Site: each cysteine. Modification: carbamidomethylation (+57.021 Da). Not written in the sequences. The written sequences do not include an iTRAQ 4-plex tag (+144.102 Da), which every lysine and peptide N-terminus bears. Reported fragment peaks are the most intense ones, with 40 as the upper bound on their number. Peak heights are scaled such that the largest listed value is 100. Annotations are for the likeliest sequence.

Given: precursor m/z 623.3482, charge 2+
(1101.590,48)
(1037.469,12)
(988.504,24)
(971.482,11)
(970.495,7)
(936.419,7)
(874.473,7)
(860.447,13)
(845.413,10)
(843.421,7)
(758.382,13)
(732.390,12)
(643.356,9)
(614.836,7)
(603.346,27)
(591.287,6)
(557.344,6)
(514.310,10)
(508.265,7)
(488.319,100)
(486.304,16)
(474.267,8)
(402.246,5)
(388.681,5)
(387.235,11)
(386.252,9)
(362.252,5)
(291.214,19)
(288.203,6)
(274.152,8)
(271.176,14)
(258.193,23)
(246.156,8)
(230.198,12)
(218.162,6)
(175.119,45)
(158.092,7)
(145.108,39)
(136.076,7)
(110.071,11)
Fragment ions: y1 +R 175.119; y2 +L 288.203; y4 +SI 488.319; y7 +EEN 860.447; y8 +Q 988.504; b1 +L 258.193; b2 +Q 386.252; b5 +EEN 758.382; b6 +S 845.413; y1-NH3 158.092; y2-NH3 271.176; y7-NH3 843.421; y8-H2O 970.495; y8-NH3 971.482; a1 230.198; prec-NH3++ 614.836; intact tag 145.108
Proposed sequence: LQEENSILR
Assignment confidence: 0.60
Could also be: LQEQVTDLR (0.35)
The evidence is split between these peptides.
Precursor neutral mass: 1244.682 Da

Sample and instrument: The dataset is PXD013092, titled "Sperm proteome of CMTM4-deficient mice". The biological source of the sample is Mus musculus. Recorded for this sample: material: sperm; itraq mix: Cmtm4 knockout and wild type. The protein sample was treated with trypsin for digestion. MS instrument: Q Exactive.